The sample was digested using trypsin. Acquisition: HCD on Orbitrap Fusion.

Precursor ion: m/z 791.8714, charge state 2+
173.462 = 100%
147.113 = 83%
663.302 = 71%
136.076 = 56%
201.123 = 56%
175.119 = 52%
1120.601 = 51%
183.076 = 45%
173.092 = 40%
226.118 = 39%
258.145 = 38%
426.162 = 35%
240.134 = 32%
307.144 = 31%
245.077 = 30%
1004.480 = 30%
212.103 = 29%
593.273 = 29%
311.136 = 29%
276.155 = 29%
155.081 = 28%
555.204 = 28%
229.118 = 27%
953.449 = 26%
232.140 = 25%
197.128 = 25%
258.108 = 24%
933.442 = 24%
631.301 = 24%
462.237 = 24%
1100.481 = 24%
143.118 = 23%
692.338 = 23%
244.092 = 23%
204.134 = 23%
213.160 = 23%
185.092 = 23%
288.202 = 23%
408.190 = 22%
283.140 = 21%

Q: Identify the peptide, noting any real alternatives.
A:
  IGSPQM[+15.9949]NFVNATC[+57.0215]K | firm

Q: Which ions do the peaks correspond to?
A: 143.12 = a(2), 147.11 = y(1), 240.13 = b(3)-H2O, 258.15 = b(3), 307.14 = y(2), 408.19 = y(3), 593.27 = y(5), 631.30 = y(11)-CH4SO++, 663.30 = y(11)++, 692.34 = y(6), 953.45 = y(8), 1100.48 = y(9)

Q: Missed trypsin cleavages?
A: No missed sites.

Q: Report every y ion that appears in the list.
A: y1, y2, y3, y5, y6, y8, y9 and y11.